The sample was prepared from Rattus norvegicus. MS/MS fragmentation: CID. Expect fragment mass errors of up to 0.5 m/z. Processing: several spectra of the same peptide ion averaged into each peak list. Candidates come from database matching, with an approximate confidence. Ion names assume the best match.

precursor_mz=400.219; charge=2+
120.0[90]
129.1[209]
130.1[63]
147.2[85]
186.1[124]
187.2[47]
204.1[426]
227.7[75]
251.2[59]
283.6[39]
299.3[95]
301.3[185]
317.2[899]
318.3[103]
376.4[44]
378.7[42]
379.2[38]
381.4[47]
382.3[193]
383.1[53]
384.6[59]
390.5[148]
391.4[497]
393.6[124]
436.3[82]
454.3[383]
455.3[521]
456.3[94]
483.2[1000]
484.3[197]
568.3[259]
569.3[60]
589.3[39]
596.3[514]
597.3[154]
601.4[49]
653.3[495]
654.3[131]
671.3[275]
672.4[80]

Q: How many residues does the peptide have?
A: It contains 8 residues.

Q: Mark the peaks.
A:
147.2 → y1
204.1 → y2
317.2 → y3
671.3 → y6
483.2 → b5
596.3 → b6
653.3 → b7
186.1 → y2-H2O
568.3 → a6
129.1 → b2 or y1-H2O
391.4 → precursor-H2O(2+)
484.3 → b5 M+1
597.3 → b6 M+1
672.4 → y6 M+1

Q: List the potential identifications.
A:
1. AGPQELGK (95%)